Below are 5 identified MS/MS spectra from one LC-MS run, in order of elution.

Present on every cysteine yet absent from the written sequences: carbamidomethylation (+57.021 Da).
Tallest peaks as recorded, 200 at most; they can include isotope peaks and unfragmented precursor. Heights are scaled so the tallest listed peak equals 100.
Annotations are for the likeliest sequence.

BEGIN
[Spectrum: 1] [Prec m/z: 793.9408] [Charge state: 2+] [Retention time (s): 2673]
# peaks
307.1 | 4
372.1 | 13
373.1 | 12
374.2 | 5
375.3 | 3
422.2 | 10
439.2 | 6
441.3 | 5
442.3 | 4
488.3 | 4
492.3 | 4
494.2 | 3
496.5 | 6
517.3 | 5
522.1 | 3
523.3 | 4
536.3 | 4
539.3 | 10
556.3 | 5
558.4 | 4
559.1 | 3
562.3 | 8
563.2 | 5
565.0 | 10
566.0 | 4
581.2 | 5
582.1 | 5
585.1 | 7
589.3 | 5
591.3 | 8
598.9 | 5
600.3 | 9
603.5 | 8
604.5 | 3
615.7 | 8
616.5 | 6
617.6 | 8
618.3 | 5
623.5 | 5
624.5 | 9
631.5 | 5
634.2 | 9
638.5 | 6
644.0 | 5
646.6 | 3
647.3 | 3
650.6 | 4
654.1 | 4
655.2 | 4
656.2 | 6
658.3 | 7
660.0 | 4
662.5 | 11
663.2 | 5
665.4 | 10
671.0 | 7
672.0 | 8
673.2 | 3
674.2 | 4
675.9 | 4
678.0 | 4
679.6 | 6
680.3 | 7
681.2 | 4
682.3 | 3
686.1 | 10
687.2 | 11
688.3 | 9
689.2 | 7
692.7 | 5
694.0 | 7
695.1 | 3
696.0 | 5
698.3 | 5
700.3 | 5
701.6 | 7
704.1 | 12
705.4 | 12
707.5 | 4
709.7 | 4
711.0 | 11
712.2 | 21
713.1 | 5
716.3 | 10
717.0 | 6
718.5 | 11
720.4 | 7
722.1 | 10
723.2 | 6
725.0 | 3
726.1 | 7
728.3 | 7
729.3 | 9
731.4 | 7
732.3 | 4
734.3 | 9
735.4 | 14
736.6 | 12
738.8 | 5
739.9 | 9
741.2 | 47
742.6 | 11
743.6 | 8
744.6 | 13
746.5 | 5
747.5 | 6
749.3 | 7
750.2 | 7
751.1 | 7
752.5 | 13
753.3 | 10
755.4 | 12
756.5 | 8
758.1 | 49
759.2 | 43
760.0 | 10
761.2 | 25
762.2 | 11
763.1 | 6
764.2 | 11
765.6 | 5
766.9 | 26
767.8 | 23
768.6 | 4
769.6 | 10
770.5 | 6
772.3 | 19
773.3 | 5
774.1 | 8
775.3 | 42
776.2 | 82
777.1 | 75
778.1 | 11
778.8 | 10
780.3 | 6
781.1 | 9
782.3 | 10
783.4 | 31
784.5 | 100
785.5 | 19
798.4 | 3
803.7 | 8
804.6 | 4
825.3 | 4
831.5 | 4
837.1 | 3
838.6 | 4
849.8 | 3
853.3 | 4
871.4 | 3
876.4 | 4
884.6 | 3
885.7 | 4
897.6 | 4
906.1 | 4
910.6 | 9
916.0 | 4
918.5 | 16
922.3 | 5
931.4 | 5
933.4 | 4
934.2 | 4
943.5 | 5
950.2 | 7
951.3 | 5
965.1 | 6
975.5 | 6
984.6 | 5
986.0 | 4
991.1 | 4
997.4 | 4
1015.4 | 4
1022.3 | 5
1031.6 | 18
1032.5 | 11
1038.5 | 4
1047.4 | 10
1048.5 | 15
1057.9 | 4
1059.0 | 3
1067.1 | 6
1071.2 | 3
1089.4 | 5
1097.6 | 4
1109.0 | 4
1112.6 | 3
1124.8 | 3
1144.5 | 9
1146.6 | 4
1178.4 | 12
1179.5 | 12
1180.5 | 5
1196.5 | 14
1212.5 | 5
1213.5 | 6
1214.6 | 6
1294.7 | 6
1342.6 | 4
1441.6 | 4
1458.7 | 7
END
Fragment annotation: y6 = 716.3, y7 = 831.5, y8 = 918.5, y9 = 1031.6, y10 = 1144.5, b3 = 372.1, b5 = 556.3, b8 = 871.4, b9 = 984.6, b10 = 1112.6, b5-NH3 = 539.3, p-H2O++ = 784.5, y9 isotope = 1032.5
Suggested sequence: KNEAILSDLQTQVK
Chance of being right: 98%
Also possible: -

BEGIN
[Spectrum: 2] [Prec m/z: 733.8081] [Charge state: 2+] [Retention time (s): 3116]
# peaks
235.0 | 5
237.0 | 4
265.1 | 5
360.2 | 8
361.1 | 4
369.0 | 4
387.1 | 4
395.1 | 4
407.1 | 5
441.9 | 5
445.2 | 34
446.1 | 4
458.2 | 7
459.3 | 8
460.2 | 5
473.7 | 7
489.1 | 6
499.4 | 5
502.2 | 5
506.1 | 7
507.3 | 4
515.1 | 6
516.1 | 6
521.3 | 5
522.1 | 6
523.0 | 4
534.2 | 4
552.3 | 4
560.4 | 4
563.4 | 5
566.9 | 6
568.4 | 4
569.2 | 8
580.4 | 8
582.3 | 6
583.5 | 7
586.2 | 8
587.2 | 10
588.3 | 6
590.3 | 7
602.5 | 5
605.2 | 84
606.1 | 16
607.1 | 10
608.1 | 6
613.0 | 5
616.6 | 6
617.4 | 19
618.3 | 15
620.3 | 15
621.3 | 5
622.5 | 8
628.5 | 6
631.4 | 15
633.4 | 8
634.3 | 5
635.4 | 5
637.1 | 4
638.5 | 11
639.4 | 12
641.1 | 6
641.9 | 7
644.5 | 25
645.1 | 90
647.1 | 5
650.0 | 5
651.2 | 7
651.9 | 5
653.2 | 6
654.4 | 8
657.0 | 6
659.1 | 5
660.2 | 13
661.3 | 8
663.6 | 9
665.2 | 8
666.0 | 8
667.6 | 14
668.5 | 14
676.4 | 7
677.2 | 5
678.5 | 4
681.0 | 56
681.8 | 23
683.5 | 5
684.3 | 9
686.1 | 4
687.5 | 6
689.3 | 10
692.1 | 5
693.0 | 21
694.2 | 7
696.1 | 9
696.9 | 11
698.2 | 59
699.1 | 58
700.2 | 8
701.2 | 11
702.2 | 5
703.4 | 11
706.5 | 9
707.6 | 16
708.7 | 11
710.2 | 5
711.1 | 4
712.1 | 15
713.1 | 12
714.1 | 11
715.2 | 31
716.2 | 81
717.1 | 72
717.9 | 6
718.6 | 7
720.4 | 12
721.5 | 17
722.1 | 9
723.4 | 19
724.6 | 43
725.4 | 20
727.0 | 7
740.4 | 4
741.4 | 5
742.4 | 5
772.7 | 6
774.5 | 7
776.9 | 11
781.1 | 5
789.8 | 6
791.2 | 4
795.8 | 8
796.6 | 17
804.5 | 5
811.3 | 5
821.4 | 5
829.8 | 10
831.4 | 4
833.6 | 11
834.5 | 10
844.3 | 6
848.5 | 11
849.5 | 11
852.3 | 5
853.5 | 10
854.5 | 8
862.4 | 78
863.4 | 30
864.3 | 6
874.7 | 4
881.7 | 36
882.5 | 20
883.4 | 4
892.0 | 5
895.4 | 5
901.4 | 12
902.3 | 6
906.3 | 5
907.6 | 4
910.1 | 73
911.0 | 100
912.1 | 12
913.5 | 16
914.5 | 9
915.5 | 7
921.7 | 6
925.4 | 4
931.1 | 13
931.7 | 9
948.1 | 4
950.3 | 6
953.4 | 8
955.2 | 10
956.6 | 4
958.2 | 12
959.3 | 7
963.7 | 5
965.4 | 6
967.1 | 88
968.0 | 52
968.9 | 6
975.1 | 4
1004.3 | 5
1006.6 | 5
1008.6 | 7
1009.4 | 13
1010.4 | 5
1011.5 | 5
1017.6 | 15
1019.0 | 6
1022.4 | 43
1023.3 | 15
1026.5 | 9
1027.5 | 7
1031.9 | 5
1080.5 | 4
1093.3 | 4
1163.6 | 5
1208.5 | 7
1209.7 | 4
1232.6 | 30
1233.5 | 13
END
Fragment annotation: y2 = 235.0, y4 = 445.2, y8 = 862.4, y9 = 1009.4, y10 = 1080.5, b3 = 387.1, b4 = 458.2, b7 = 791.2, b9 = 1022.4, b11 = 1232.6, b9-H2O = 1004.3, b5-H2O or y5-H2O = 587.2, y5 or b5 = 605.2, p-H2O++ = 724.6, y4 isotope = 446.1, y8 isotope = 863.4, y9 isotope = 1010.4, b9 isotope = 1023.3, b11 isotope = 1233.5
Suggested sequence: EQEAFEGACPISE
Chance of being right: 95%
Also possible: -

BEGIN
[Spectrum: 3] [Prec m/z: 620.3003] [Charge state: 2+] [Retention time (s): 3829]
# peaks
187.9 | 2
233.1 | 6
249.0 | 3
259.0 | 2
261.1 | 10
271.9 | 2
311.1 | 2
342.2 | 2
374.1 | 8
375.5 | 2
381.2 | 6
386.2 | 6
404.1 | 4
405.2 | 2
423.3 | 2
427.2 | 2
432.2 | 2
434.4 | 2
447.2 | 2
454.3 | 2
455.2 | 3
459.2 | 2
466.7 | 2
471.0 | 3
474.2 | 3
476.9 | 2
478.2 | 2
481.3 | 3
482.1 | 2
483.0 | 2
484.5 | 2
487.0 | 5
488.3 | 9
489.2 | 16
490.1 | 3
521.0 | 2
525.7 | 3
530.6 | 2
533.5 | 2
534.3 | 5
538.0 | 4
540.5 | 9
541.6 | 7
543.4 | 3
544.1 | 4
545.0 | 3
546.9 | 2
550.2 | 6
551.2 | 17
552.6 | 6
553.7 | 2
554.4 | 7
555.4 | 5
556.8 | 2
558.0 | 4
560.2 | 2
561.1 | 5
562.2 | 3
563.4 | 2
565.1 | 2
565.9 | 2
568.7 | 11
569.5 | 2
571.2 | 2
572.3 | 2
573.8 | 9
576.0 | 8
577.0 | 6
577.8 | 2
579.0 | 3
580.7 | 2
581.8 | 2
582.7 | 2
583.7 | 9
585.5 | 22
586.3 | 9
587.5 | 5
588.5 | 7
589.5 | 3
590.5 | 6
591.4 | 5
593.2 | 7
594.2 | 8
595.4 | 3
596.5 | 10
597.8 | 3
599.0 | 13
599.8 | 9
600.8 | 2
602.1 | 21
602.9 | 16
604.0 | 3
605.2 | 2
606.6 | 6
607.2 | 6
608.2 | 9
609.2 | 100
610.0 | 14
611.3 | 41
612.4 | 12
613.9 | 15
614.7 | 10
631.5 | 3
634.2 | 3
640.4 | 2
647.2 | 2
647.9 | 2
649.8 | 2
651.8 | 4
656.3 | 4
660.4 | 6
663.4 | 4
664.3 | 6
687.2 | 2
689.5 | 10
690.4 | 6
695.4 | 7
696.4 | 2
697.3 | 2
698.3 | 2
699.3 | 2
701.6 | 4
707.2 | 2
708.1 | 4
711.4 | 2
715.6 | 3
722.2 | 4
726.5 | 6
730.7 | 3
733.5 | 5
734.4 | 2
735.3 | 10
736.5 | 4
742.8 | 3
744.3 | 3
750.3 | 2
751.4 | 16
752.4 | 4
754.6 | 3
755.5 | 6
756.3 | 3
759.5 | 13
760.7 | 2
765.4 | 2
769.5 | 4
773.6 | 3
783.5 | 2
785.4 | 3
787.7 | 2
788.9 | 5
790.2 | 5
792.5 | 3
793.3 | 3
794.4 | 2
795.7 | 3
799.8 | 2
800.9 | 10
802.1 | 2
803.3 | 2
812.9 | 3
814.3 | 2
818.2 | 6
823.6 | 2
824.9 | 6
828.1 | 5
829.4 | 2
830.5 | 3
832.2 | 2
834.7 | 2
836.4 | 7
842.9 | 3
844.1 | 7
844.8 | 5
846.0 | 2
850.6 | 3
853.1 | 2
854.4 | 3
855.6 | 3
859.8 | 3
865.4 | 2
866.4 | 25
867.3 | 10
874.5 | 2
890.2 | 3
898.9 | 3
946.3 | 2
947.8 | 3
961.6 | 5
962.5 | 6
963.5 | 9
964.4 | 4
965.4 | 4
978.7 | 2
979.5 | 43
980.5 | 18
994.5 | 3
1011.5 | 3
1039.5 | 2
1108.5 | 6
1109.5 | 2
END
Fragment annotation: y3 = 404.1, y4 = 551.2, y5 = 664.3, y6 = 751.4, y7 = 866.4, y8 = 979.5, b2 = 261.1, b3 = 374.1, b4 = 489.2, b7 = 836.4, a2 = 233.1, p-H2O++ = 611.3, b4 isotope = 490.1, y6 isotope = 752.4, y7 isotope = 867.3, y8 isotope = 980.5
Suggested sequence: MELDSLFEQK
Chance of being right: 99%
Also possible: -

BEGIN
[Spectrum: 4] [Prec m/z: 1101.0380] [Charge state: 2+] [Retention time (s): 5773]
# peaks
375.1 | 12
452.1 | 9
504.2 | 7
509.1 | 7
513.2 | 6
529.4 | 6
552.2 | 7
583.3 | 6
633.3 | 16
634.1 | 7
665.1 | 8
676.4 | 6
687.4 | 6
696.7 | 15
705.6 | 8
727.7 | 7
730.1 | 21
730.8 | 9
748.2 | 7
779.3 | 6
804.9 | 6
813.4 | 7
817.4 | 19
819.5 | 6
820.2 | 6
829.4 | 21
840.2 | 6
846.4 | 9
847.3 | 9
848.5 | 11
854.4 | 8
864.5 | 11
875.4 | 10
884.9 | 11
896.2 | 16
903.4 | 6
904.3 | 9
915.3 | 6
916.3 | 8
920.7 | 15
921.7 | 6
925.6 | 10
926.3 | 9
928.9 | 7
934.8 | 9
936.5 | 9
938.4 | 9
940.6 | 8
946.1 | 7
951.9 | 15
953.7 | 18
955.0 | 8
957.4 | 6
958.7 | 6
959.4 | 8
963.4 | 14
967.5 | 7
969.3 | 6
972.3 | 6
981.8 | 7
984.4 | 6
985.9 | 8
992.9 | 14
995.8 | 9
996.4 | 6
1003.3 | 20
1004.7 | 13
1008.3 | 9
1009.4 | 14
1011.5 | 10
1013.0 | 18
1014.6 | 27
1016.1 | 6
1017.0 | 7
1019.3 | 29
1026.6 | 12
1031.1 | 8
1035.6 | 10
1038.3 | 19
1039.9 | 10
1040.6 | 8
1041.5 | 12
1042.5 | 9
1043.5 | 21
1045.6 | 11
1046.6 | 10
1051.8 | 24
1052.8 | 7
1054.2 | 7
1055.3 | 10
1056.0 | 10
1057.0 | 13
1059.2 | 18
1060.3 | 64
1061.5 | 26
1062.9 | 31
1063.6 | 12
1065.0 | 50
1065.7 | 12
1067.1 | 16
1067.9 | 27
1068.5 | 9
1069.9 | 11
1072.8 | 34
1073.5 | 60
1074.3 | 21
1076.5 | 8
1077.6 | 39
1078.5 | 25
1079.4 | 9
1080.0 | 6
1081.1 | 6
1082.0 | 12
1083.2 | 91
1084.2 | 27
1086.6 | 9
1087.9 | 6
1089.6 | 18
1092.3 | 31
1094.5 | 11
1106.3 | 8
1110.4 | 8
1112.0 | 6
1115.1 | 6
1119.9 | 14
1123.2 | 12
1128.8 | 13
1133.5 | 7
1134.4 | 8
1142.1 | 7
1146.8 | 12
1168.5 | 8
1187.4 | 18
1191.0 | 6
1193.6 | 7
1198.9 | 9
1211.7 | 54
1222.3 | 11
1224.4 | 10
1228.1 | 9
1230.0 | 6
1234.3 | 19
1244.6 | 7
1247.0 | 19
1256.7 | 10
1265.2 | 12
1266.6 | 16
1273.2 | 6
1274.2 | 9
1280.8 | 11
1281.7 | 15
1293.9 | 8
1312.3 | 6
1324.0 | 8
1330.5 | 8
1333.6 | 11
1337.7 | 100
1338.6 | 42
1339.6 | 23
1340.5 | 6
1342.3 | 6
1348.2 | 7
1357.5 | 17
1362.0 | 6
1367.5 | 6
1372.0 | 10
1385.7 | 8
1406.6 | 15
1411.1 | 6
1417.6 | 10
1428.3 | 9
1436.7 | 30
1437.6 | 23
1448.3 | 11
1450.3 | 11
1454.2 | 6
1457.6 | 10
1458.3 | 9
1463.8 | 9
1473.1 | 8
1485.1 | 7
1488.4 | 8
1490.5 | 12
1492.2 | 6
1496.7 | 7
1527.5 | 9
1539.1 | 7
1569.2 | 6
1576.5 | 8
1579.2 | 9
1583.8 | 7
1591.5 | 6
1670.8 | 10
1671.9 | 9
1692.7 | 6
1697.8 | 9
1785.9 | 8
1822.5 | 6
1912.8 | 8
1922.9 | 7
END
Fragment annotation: y3 = 375.1, y4 = 504.2, y5 = 633.3, y7 = 817.4, y9 = 1094.5, y11 = 1280.8, y12 = 1337.7, y13 = 1436.7, y14 = 1583.8, y15 = 1670.8, y16 = 1785.9, b8 = 864.5, b10 = 1008.3, b16 = 1697.8, y8-NH3 = 963.4, y9-H2O = 1076.5, y9-NH3 = 1077.6, b5-H2O = 513.2, b8-H2O = 846.4, b8-NH3 = 847.3, b9-H2O = 903.4, b9-NH3 = 904.3, b11-H2O = 1089.6, b13-NH3 = 1367.5, b18-NH3 = 1922.9, p-H2O++ = 1092.3, y9-NH3 isotope = 1078.5, y12 isotope = 1338.6, y15 isotope = 1671.9
Suggested sequence: QSSLDSFVGSVNYALEELSR
Chance of being right: 90%
Also possible: -

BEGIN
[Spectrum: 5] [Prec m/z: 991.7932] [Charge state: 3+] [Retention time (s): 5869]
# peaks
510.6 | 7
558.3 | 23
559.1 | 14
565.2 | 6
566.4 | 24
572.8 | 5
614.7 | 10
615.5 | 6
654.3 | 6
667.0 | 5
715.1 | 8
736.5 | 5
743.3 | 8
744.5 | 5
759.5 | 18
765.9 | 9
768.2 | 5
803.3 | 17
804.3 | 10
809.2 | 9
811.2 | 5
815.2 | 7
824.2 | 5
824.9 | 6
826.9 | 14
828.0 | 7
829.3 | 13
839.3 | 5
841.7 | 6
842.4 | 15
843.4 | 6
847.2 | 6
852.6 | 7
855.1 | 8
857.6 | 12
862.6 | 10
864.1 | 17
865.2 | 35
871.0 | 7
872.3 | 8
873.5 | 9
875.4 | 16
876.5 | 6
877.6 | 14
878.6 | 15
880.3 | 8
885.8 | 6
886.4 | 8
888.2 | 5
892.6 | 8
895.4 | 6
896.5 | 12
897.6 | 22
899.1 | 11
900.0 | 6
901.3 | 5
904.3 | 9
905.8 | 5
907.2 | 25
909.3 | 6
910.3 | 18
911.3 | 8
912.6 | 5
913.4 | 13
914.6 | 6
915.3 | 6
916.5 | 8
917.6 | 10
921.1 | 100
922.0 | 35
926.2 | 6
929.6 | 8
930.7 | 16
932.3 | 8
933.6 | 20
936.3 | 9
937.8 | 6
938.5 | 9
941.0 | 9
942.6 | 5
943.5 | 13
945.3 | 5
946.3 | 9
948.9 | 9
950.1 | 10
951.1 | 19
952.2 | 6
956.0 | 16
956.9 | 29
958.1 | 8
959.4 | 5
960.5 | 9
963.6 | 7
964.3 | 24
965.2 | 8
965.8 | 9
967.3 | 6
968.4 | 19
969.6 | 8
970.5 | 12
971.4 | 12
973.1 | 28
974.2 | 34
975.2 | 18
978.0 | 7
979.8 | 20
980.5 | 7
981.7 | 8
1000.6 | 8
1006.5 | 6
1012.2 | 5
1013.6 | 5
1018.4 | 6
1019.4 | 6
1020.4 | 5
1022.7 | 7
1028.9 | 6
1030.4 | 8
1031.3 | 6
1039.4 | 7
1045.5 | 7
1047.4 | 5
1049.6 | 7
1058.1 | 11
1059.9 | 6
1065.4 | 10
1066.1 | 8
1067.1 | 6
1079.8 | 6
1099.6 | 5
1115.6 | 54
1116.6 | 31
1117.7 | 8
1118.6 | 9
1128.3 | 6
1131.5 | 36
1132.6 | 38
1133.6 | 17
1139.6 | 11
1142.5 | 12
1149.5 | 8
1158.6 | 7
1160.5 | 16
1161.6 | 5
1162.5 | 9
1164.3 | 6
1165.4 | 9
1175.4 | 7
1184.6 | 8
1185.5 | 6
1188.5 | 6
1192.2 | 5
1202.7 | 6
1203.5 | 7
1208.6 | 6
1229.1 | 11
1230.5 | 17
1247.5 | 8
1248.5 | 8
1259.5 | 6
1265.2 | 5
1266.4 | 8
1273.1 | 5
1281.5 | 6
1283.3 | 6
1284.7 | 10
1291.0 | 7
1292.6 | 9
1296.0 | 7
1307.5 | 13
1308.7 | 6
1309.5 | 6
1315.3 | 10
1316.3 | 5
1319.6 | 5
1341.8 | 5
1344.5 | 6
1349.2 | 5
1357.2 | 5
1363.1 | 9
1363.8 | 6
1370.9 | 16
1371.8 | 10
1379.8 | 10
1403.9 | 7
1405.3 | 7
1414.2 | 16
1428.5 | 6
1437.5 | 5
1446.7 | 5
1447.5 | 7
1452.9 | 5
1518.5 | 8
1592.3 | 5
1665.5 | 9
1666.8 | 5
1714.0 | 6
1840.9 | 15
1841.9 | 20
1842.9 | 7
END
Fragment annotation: y7 = 842.4, y9 = 1131.5, y9++ = 566.4, y12 = 1446.7, y17++ = 1030.4, y19++ = 1115.6, b6 = 857.6, b22++ = 1370.9, b23++ = 1414.2, b7-H2O = 896.5, y7 isotope = 843.4
Suggested sequence: YRWTHLGSHFEILSDECTYNVMSK
Chance of being right: 90%
Also possible: -

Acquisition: The proteins underwent trypsin digestion. Fragmented using CID. Fragment masses are of low resolution, good to about 0.5 m/z.